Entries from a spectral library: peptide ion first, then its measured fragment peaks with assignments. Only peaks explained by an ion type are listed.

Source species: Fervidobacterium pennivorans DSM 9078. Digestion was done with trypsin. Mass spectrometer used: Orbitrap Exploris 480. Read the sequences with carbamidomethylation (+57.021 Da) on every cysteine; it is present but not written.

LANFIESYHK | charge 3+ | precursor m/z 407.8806
120.081	39 imm(F)
129.102	100 y1-H2O+
130.086	11 y1-NH3+
136.076	32 imm(Y)
147.113	19 y1+
157.133	9 a2+
185.129	5 b2+
266.162	3 y2-H2O+
284.171	6 y2+
299.171	6 b3+
534.264	4 y4+
645.296	4 y5-H2O+
663.304	10 y5+
776.394	6 y6+
Certainty: 99%